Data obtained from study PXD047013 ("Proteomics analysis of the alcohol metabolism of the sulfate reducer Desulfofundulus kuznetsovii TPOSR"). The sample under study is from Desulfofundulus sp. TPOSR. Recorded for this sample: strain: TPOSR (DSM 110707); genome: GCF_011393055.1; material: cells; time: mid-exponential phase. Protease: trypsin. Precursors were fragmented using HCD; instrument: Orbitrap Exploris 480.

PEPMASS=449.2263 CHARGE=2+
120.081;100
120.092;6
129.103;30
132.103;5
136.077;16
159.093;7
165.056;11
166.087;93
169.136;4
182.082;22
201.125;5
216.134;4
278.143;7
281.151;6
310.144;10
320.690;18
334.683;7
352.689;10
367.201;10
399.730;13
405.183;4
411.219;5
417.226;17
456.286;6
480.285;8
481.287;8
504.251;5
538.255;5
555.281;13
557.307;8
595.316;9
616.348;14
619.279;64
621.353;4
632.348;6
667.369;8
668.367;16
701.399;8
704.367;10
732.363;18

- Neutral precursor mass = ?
  Computed: 896.438 Da. Method: (m/z − 1.00728) × 2.

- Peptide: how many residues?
  7 residues in total.

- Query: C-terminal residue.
  It is phenylalanine (F).

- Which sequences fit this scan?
  - M[Oxidation]EKVDIF, 0.98

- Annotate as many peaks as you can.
  166.087 -> y1 | 405.183 -> b3 | 504.251 -> b4 | 619.279 -> b5 | 310.144 -> b5(2+) | 732.363 -> b6 | 555.281 -> b5-64 | 668.367 -> b6-64 | 704.367 -> a6 | 417.226 -> prec-64(2+) | 456.286 -> KVDI internal | 120.081 -> immonium F

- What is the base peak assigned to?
  m/z 120.081, ion immonium F, the immonium ion of phenylalanine.

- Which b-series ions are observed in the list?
  b3, b4, b5 and b6.